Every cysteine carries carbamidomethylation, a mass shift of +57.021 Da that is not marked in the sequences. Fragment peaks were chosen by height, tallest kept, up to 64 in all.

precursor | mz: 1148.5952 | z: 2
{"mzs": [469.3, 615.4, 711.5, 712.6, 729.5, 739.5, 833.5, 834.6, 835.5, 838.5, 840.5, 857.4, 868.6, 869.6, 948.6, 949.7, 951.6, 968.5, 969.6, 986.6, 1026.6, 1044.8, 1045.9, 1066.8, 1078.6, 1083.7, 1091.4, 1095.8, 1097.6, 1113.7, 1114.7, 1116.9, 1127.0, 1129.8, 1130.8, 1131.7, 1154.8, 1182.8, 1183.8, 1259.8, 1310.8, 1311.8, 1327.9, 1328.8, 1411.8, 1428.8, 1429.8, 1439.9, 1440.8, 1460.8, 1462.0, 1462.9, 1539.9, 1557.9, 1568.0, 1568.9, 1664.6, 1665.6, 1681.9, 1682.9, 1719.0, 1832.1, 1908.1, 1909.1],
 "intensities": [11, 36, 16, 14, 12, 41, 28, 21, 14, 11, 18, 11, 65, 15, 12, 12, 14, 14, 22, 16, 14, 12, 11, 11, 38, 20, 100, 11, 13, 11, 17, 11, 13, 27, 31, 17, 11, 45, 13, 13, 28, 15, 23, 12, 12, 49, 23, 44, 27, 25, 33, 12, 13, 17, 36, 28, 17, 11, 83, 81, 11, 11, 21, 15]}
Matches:
  DIQRLIETGGVQEQNPEELK (firm, 99%)
PTMs: none; Share of listed intensity explained: 71%; Bonds covered: 12 of 19; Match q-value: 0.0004; From protein: Lipoamide acyltransferase component of branched-chain alpha-keto acid dehydrogenase complex (bfmBB, P37942); Position in protein: 148-167; Precursor neutral mass: 2295.176 Da
Fragment assignments: 615.4 (y(5)), 729.5 (y(6) +N), 857.4 (y(7) +Q), 986.6 (y(8) +E), 1114.7 (y(9) +Q), 1327.9 (y(12) +GGV), 1428.8 (y(13) +T), 1557.9 (y(14) +E), 1091.4 (y(19)++), 739.5 (b(6)), 868.6 (b(7) +E), 969.6 (b(8) +T), 1026.6 (b(9) +G), 1083.7 (b(10) +G), 1182.8 (b(11) +V), 1310.8 (b(12) +Q), 1439.9 (b(13) +E), 1568.0 (b(14) +Q), 1681.9 (b(15) +N), 1908.1 (b(17) +PE), 968.5 (y(8)-H2O), 1097.6 (y(9)-NH3), 951.6 (b(8)-H2O), 1154.8 (a(11)), 711.5 (a(6) or y(6)-H2O), 840.5 (a(7) or y(7)-NH3), 1066.8 (b(10)-NH3 or b(19)-H2O++), 1411.8 (y(13)-NH3 or a(13)), 1539.9 (y(14)-H2O or a(14)), 869.6 (b(7) 13C), 1183.8 (b(11) 13C), 1311.8 (b(12) 13C), 1328.8 (y(12) 13C), 1429.8 (y(13) 13C), 1440.8 (b(13) 13C), 1568.9 (b(14) 13C), 1682.9 (b(15) 13C), 1909.1 (b(17) 13C)

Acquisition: The analysed material came from Bacillus subtilis subsp. subtilis str. 168. Sample conditions: strain: 168 trp+; material: cells (intracellular proteins); extract: Lys-C digest; method: LTQ Orbitrap Elite, CID. Fragmentation = CID. Fragment m/z values are accurate only to about 0.5.